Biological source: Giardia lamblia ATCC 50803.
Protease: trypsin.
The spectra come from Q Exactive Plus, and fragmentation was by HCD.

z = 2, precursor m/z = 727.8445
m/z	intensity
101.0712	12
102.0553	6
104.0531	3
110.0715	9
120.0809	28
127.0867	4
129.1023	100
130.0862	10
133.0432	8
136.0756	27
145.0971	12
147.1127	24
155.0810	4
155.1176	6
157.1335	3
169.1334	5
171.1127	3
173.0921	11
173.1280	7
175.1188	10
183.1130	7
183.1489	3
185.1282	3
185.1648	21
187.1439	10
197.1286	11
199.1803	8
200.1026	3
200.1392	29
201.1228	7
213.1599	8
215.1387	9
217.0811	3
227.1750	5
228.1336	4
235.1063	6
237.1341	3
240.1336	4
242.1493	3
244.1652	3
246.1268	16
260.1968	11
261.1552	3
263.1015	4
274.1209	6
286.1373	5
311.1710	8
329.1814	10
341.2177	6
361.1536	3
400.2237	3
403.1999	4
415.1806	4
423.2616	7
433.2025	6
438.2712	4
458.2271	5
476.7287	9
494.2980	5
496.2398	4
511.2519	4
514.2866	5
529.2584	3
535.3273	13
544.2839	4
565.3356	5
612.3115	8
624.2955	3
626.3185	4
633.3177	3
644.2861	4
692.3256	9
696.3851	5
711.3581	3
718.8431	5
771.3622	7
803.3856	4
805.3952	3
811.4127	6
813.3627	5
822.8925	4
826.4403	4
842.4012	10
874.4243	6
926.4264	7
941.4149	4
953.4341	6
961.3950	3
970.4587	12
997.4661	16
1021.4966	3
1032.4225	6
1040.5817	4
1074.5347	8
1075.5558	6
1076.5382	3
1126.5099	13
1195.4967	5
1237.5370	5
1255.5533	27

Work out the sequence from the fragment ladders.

In neutral form, the 2+ precursor at m/z 727.8445 has a mass of 1453.674 Da.

y ladder (C-terminus first), start = water + proton (19.018):
y1 147.1127: +128.0949 = K
y2 260.1968: +113.0841 = L/I
y3 423.2616: +163.0648 = Y
y4 494.2980: +71.0364 = A
y5 565.3356: +71.0376 = A
y6 696.3851: +131.0495 = M
y7 811.4127: +115.0276 = D
y8 926.4264: +115.0137 = D
y9 997.4661: +71.0397 = A
y10 1126.5099: +129.0438 = E
y11 1255.5533: +129.0434 = E
From: last y ion; to: whole peptide (MH+); difference: 199.13 = a mass that would fit A + K

b series from the N-terminal end, starting value H+ (1.007):
b2 200.1392: +199.1319 = a mass that would fit A + K
b3 329.1814: +129.0422 = E
b4 458.2271: +129.0457 = E
b5 529.2584: +71.0313 = A
b6 644.2861: +115.0277 = D
b(n) 961.3950: +317.1089 = a mass that would fit M + W
b(n) 1032.4225: +71.0275 = A
b(n) 1195.4967: +163.0742 = Y
Remainder from the last b ion to MH+ minus water: 241.17 = a mass that would fit K + L/I

Reading, N- to C-terminus: <gap 199.1319>EEADDMAAYLK (unresolved stretches are given as masses). Leu and Ile weigh the same, so both are written L.

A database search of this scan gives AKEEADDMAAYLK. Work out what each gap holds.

199.1319 Da is AK, whose residues add up to 199.132.
Its calculated mass is 1453.676 Da, and the precursor gives 1453.674.

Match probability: 99%
Fragment matches: 102.0553 -> immonium E; 104.0531 -> immonium M; 129.1023 -> y1-H2O; 130.0862 -> y1-NH3; 136.0756 -> immonium Y; 147.1127 -> y1; 183.1130 -> b2-NH3; 200.1392 -> b2; 260.1968 -> y2; 274.1209 -> internal MAA; 311.1710 -> b3-H2O; 329.1814 -> b3; 423.2616 -> y3; 458.2271 -> b4; 494.2980 -> y4; 511.2519 -> b5-H2O; 529.2584 -> b5; 565.3356 -> y5; 644.2861 -> b6; 692.3256 -> y12++; 696.3851 -> y6; 718.8431 -> parent-H2O++; 811.4127 -> y7; 926.4264 -> y8; 961.3950 -> b9; 997.4661 -> y9; 1032.4225 -> b10; 1126.5099 -> y10; 1195.4967 -> b11; 1237.5370 -> y11-H2O; 1255.5533 -> y11